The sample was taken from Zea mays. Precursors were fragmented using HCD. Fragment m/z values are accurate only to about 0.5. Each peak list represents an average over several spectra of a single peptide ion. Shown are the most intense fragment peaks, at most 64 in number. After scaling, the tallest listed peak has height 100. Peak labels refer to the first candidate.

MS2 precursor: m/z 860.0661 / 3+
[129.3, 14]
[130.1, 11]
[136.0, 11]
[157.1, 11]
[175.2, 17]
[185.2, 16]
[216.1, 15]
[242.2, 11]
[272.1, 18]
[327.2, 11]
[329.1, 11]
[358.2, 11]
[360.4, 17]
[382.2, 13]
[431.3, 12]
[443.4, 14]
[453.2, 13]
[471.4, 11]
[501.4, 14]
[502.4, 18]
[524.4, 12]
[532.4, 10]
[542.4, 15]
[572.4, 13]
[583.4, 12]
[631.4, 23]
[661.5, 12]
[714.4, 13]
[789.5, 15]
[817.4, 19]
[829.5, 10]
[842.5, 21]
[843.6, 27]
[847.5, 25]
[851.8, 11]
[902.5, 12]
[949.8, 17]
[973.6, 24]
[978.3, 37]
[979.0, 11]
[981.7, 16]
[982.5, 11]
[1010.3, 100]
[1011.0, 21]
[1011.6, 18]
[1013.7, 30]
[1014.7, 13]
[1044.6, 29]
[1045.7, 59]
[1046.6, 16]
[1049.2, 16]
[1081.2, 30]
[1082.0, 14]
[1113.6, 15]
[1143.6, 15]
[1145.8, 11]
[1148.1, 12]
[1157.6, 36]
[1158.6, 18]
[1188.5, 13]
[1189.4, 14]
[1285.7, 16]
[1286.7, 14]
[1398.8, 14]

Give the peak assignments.
360.4,y3 +GRK
431.3,y4 +A
502.4,y5 +A
631.4,y6 +E
847.5,y8 +TD
1157.6,y10 +FY
1285.7,y11 +Q
1398.8,y12 +L
981.7,y19^2+
1010.3,y20^2+ +G
1045.7,y21^2+ +A
1081.2,y22^2+ +A
1188.5,y25^2+ +SGA
829.5,y8-18
185.2,b2-18
471.4,b6-18
542.4,b7-18
175.2,a2
1158.6,y10 isotope
1286.7,y11 isotope

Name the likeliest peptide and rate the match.
- TTSGAAAGGGGASSM[+15.9949]LQFYTDEAAGRK [near certain, 99%]

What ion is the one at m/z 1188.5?
That peak, m/z 1188.5, is y25^2+: the last 25 residues (SGAAAGGGGASSMLQFYTDEAAGRK), charge 2+.

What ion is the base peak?
m/z 1010.3 is assigned as y20^2+, that is, the last 20 residues (GGGGASSMLQFYTDEAAGRK), charge 2+.

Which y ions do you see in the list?
y3, y4, y5, y6, y8, y10, y11, y12, y19, y20, y21, y22 and y25.